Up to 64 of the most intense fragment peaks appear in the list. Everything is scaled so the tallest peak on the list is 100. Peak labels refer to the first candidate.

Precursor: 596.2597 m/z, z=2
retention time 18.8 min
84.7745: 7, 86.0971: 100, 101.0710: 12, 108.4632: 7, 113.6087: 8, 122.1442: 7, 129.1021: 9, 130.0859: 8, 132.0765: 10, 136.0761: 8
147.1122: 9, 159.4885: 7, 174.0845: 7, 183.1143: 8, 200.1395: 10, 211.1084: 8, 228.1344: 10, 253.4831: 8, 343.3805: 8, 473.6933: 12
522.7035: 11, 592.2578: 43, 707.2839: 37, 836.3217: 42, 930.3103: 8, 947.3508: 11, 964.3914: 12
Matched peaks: y1 +K 147.1122 | y5 592.2578 | y6 +D 707.2839 | y7 +E 836.3217 | y8 +Q 964.3914 | b2 +LN 228.1344 | y1-H2O 129.1021 | y1-NH3 130.0859 | y8-NH3 947.3508 | y8-H2O^2+ 473.6933 | b2-NH3 211.1084 | a2 200.1395 | immonium L/I 86.0971 | immonium Q 101.0710
Proposed peptides: {"LNQEDSDNEK": "very high"}
Modified residues: none | Formula: C46H74N14O23 | Calculated monoisotopic mass: 1190.5051 Da | Precursor mass error: -0.2 ppm | Intensity explained: 76% | Bonds covered: 5 of 9 | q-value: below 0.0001 | Species: Mus musculus | Precursor neutral mass: 1190.505 Da

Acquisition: The sample originates from Mus musculus. Conditions of this sample: strain: Pkd1 flox/flox; Pax8rtTA; TetOCre; material: primary kidney cell culture; extract: anti-Anks3 immunoprecipitate, 75 kDa gel band. Digestion protease: trypsin. MS instrument: Q Exactive Plus.